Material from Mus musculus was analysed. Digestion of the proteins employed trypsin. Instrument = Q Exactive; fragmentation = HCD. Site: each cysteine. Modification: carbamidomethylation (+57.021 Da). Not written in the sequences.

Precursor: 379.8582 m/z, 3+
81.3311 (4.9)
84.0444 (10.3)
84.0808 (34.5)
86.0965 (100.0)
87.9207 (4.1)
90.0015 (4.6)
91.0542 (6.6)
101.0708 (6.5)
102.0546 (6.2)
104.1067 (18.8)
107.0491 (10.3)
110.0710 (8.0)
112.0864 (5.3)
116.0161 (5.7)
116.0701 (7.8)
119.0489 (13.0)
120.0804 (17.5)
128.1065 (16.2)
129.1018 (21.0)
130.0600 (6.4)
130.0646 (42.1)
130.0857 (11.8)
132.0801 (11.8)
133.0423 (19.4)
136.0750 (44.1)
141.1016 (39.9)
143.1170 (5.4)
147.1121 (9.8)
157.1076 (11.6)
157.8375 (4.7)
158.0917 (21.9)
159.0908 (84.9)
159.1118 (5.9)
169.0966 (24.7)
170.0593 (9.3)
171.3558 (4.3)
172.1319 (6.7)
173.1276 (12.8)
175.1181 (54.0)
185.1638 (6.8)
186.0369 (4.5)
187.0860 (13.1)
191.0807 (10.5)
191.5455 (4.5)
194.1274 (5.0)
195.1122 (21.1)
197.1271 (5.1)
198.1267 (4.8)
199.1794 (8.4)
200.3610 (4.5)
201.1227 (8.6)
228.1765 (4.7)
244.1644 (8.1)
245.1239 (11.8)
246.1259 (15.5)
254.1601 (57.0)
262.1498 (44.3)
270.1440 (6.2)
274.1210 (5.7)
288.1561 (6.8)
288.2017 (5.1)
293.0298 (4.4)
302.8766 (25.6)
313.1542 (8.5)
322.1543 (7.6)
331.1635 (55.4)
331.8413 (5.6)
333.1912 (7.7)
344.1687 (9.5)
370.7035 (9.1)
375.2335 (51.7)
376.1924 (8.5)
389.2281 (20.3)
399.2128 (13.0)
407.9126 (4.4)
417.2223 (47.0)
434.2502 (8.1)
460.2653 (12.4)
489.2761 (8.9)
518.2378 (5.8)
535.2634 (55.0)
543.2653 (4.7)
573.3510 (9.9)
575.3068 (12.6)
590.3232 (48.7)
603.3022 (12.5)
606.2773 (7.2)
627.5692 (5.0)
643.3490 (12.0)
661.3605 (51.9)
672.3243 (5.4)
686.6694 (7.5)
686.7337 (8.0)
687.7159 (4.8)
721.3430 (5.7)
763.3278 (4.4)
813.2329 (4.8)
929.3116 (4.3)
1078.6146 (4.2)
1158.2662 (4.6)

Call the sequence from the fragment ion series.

Precursor record: m/z 379.8582 | charge 3+ | neutral mass 1136.553 Da.

The y series goes from the C-terminus, and its starting value is water plus a proton (19.018):
y1 175.1181: +156.1003 = R
y2 262.1498: +87.0317 = S
y3 375.2335: +113.0837 = L/I
y4 535.2634: +160.0299 = C(+57.02)
y5 721.3430: +186.0796 = W
Step from the last y ion to MH+: 416.22 = unidentified residues

Series: b; read from: N-terminus; start: a proton (1.007):
b2 254.1601: +253.1528 = a gap that may be P + R (this step gives no order)
b3 417.2223: +163.0622 = Y
b4 603.3022: +186.0799 = W
b5 763.3278: +160.0256 = C(+57.02)
From the end of the b ladder to the whole peptide (MH+, less water): 356.22 = unidentified residues

Reading, N- to C-terminus: {253.1528}YWCLSR (unresolved stretches are given as masses). L = Leu or Ile.

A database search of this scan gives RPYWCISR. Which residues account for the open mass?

253.1528: RP, 253.154 by calculation
Peptide mass: 1136.555 Da (calculated).

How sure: 99%
Assigned peaks: immonium L/I at 86.0965, immonium R-NH3 at 112.0864, immonium C(cam) at 133.0423, immonium Y at 136.0750, y1-H2O at 157.1076, y1-NH3 at 158.0917, immonium W at 159.0908, int(IS-CO) at 173.1276, y1 at 175.1181, int(IS) at 201.1227, y2-NH3 at 245.1239, int(CI-CO) at 246.1259, b2 at 254.1601, y2 at 262.1498, int(CI) at 274.1210, y3 at 375.2335, a3 at 389.2281, b3-H2O at 399.2128, b3 at 417.2223, y4-NH3 at 518.2378, y4 at 535.2634, a4 at 575.3068, b4 at 603.3022, y5 at 721.3430, b5 at 763.3278